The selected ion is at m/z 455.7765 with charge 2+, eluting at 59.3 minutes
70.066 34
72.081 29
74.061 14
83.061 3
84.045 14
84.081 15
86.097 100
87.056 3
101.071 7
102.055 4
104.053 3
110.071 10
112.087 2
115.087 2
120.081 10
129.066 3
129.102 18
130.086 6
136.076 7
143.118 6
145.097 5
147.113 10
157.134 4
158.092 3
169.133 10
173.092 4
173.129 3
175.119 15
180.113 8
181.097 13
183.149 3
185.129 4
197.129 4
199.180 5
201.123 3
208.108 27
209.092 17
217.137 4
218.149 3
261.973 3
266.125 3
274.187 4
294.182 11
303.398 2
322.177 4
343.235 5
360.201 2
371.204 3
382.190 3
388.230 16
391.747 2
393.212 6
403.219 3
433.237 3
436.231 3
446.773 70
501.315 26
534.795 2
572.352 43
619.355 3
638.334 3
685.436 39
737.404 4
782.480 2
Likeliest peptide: QPIALNVR (very high)
Modifications: none; Chemical formula: C40H71N13O11; Precursor mass error: -1.3 ppm; Source protein: Protein virilizer homolog (VIRMA, Q69YN4); Residues: 447-454; Protein's organism: Homo sapiens
Fragment annotation: 70.07 is P immonium; 72.08 is V immonium; 84.05 is Q-NH3 immonium; 86.10 is L/I immonium; 87.06 is N immonium; 101.07 is a1; 112.09 is R-NH3 immonium; 157.13 is internal IA-CO; 158.09 is y1-NH3; 175.12 is y1; 185.13 is internal IA; 208.11 is b2-H2O; 209.09 is b2-NH3; 274.19 is y2; 322.18 is b3-NH3; 371.20 is y3-NH3; 388.23 is y3; 391.75 is y7++; 393.21 is b4-NH3; 446.77 is precursor-H2O++; 501.32 is y4; 572.35 is y5; 619.36 is b6-H2O; 685.44 is y6

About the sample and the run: Sample from Homo sapiens. The sample: material: anti-Flag immunoprecipitate from whole-cell lysate; extract: Flag affinity pull-down, SDS-PAGE gel bands. The peptides result from digestion with trypsin. Acquisition: HCD on Q Exactive HF.